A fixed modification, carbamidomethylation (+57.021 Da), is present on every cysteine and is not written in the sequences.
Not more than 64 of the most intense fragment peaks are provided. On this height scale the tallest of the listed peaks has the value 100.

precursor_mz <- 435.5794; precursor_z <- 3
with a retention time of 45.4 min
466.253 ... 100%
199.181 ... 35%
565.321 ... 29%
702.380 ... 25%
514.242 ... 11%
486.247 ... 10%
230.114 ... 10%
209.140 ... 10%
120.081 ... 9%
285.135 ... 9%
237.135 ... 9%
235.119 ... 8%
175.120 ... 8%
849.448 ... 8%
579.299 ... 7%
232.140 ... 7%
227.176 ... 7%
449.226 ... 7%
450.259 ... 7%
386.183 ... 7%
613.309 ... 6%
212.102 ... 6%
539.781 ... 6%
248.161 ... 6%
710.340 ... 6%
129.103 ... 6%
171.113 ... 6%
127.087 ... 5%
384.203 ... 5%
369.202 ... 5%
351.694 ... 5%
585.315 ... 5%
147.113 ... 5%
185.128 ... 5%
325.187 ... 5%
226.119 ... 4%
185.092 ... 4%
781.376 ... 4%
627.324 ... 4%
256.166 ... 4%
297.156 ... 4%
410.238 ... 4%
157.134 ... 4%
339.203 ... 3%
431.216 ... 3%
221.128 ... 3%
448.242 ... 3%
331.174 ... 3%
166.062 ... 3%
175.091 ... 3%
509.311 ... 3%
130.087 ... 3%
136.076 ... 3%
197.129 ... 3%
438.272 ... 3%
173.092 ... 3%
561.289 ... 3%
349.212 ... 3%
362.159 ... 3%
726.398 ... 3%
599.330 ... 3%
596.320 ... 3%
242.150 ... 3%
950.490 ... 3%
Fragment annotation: 120.081: immonium F, 171.113: internal LG, 173.092: internal AT, 175.120: y1, 197.129: internal VP, 199.181: a2, 209.140: internal HV-CO, 212.102: internal GAT-H2O, 227.176: b2, 230.114: internal GAT, 232.140: y2, 235.119: internal PH, 237.135: internal HV, 242.150: internal LGA, 285.135: internal FH, 351.694: y6 2+, 369.202: y3, 384.203: internal FHV, 386.183: internal TFH, 438.272: b5-H2O, 448.242: y4-H2O, 449.226: y4-NH3, 466.253: y4, 539.781: y10 2+, 565.321: y5, 596.320: y11 2+, 702.380: y6, 849.448: y7, 950.490: y8
Potential peptides:
1) ILGATFHVPHGR [high]
Intensity explained: 69% | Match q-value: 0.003 | Precursor neutral mass: 1303.716 Da

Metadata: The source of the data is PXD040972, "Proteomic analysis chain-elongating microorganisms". Conditions of this sample: organism: Clostridium kluyveri-dominated enrichment culture; material: cell pellet; medium: mineral medium. The protease here was trypsin. Which instrument and fragmentation? Q Exactive and HCD.